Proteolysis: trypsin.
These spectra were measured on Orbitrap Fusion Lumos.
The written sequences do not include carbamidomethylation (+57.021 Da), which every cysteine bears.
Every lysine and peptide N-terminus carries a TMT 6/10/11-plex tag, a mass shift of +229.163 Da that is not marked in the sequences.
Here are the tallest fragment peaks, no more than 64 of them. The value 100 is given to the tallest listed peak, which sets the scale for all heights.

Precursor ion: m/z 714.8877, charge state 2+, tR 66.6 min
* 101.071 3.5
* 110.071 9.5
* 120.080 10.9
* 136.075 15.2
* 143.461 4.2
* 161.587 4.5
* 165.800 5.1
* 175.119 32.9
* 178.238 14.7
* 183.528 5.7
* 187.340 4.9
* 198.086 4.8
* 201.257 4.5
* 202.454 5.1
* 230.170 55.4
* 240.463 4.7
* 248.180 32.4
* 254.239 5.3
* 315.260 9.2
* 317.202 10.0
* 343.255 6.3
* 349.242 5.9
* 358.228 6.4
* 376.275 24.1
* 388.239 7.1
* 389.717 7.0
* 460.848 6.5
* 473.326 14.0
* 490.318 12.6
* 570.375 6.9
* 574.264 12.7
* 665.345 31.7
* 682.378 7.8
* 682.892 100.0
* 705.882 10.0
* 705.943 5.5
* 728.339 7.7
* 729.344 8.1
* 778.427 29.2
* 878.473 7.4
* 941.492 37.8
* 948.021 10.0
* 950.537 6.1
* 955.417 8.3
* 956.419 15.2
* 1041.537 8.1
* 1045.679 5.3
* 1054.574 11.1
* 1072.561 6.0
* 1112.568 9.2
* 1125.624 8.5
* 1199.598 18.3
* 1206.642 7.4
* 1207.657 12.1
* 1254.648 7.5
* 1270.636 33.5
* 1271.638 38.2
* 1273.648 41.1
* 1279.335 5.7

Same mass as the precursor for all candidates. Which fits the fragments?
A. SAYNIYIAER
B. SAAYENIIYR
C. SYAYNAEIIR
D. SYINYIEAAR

A, peptide SAYNIYIAER. b and y ions matched: 12 for A, 6 for B, 5 for C and 4 for D.

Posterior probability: 99%
Identified fragments:
m/z 175.119: y1 +R
m/z 878.473: y7
m/z 1041.537: y8 +Y
m/z 1112.568: y9 +A
m/z 317.202: b1 +S
m/z 388.239: b2 +A
m/z 665.345: b4 +YN
m/z 778.427: b5 +I
m/z 941.492: b6 +Y
m/z 1054.574: b7 +I
m/z 1125.624: b8 +A
m/z 1254.648: b9 +E
m/z 705.882: prec-H2O++
m/z 136.075: imm(Y)
m/z 230.170: cleaved tag